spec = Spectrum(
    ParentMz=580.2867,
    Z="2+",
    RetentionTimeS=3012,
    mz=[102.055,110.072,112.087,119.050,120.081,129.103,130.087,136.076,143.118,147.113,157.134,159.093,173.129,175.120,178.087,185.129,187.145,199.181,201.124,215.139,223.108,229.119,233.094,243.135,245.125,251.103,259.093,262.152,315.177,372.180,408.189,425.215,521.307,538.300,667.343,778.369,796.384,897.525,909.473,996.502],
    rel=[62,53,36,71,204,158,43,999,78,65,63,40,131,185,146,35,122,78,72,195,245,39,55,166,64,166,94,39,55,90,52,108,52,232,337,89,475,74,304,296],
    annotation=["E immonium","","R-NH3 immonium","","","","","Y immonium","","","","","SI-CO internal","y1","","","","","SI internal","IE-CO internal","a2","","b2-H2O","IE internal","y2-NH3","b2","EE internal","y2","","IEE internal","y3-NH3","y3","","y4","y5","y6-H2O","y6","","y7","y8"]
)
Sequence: YSIEELYSR [0.99]
PTMs: none
Molecular formula: C52H78N12O18
Monoisotopic mass: 1158.5557 Da
Explained intensity: 77%
Protein: DDH domain-containing protein (HMPREF9195_01383, A0AA87NQH9)
Neutral mass: 1158.559 Da

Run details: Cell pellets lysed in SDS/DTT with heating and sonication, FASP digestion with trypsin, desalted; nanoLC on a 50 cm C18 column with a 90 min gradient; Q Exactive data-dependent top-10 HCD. Sample conditions: material: cell pellet. Cleaved with trypsin. The spectra were recorded on Q Exactive.